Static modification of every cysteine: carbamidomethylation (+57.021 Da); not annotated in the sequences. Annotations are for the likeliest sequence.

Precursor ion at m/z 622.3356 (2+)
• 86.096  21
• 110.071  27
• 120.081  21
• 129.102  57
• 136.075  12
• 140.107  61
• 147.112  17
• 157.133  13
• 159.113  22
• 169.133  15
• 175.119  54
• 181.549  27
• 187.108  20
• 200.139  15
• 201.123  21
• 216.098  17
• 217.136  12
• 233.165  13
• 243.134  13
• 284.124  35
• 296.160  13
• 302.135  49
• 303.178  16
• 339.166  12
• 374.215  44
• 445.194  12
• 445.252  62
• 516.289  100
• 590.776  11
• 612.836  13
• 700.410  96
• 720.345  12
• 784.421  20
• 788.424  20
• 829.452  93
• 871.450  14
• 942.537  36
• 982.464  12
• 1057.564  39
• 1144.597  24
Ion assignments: 516.289 = y5, 700.410 = y6, 829.452 = y7, 445.252 = y4, 175.119 = y1, 302.135 = b3, 374.215 = y3, 1057.564 = y9, 942.537 = y8, 284.124 = b3-18, 1144.597 = y10, 159.113 = a2, 86.096 = immonium L/I, 187.108 = b2, 303.178 = y2, 243.134 = internal-LE, 445.194 = internal-SDLE
Potential peptides:
- VSDLEK(+56.03)AAAQR - 90%
Modified residues: propionylation on K6
Monoisotopic mass: 1242.6568 Da
Error: -0.1 ppm
Intensity explained: 62%
Protein match: Spectrin alpha chain, non-erythrocytic 1 (SPTAN1, Q13813)
Protein positions: 1958-1968
Species: Homo sapiens
Measured neutral mass: 1242.657 Da
Order not fixed by the main ion series: none

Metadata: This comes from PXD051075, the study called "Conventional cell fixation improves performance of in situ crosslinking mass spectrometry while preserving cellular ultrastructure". The study's record names Escherichia coli and Homo sapiens. Sample details: strain: A549; material: cells; treatment: 4% formaldehyde fixation; dose: 1 mM labeling reagent; time: 30 min labeling; medium: Ham's F-12K with 10% FBS. The protein sample was treated with trypsin for digestion. Acquisition: HCD on Orbitrap Eclipse.